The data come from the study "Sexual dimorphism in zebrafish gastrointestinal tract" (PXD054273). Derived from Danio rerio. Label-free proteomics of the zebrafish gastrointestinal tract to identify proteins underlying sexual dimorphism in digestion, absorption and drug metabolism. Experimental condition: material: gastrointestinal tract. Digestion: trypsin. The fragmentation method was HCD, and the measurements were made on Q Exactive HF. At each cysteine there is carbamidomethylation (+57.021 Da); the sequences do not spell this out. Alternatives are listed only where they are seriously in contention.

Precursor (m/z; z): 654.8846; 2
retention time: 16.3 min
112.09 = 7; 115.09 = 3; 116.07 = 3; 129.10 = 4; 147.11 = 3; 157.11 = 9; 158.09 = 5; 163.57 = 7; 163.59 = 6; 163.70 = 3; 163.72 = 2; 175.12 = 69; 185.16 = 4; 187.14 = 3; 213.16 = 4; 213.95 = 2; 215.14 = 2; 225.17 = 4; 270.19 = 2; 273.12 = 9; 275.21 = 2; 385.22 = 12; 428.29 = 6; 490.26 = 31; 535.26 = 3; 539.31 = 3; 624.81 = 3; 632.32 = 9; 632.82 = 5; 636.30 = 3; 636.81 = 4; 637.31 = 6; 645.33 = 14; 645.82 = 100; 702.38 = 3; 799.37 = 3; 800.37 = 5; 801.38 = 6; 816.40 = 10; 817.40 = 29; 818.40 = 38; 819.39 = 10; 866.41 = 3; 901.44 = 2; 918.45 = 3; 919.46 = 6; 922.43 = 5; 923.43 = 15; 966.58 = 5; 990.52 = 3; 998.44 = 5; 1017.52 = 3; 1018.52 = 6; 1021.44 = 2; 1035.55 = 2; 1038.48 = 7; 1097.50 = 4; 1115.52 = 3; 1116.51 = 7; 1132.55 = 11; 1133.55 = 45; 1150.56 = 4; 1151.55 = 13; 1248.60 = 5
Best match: LTQNLVDHIKK
Confidence: fairly high
Mods: none
Elemental formula: C58H101N17O17
Error: -1.1 ppm
Intensity explained: 4%
Cleavages seen: 4 of 10
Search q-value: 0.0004
Protein match: Myxovirus (Influenza virus) resistance G isoform X1 (mxg, A0A8M3APM4)
Species: Danio rerio
Measured neutral mass: 1307.755 Da
Residues the ladder does not order: L1-T2, N4-I9
Ion assignments: y8+ (966.58) | y1-H2O+ (129.10) | a2+ (187.14) | y9-NH3++ (539.31) | y1+ (147.11) | b9-NH3+ (1017.52) | b2+ (215.14) | y2+ (275.21)